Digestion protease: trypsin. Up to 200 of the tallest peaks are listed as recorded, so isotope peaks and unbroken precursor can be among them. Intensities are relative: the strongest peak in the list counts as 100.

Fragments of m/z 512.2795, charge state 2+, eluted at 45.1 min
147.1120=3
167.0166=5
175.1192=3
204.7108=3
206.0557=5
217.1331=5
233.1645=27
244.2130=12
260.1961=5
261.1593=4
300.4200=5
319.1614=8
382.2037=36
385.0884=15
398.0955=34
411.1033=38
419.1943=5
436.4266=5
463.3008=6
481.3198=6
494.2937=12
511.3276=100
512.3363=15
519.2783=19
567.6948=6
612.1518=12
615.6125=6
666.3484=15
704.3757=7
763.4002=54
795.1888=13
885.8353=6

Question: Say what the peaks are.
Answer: y1 (147.1120) | y3 (319.1614) | y5 (519.2783) | y6 (666.3484) | y7 (763.4002) | y7 2+ (382.2037) | b2 (261.1593) | a2 (233.1645)

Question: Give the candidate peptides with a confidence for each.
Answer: LFPFSLGDK
Estimated probability: 0.99

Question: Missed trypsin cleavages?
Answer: Missed cleavages: none.

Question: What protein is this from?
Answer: RNA-directed DNA polymerase (AXX17_At4g07020, A0A178UUP2), residues 1745 to 1753 (not unique: other genes encoding it, 32).

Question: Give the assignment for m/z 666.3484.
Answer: It is y6 at m/z 666.3484: the last 6 residues (FSLGDK), charge 1+.